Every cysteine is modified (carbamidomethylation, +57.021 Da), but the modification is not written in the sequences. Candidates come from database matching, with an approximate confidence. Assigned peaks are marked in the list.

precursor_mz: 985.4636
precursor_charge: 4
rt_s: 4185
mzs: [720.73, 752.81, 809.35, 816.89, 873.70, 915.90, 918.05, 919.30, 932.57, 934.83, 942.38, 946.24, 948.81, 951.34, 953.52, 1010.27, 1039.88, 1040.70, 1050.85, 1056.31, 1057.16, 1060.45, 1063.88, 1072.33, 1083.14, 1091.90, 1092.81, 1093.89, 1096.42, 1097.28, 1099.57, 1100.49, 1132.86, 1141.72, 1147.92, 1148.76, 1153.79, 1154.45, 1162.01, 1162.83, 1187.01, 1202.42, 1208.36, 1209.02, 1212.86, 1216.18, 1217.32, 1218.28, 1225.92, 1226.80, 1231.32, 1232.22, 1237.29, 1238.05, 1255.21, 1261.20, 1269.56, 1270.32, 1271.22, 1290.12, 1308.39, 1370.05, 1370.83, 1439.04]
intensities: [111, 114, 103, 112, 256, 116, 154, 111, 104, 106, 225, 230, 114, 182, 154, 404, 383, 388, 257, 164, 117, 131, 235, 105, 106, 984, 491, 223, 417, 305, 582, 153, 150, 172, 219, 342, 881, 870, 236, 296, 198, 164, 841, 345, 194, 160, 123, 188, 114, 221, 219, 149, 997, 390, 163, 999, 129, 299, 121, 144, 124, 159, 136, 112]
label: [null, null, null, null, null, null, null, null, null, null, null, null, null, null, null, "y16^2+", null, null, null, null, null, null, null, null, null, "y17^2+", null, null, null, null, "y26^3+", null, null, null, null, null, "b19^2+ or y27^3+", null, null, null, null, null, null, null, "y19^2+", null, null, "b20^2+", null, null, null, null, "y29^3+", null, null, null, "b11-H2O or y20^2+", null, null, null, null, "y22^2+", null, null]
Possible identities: {"ASASYYEQYHSLNEIYSWIEFITERHPDM[Oxidation]LTK at M+1": 0.40, "ASASYYEQYHSLN[Deamidated]EIYSWIEFITERHPDM[Oxidation]LTK": 0.25, "ASASYYEQ[Deamidated]YHSLNEIYSWIEFITERHPDM[Oxidation]LTK": 0.05, "another sequence or form": 0.30}

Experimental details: Material from Homo sapiens was analysed. Enzyme used for proteolysis: trypsin. Measured on LTQ Orbitrap Velos (CID). Fragments were measured at unit resolution, so match them within 0.5 m/z.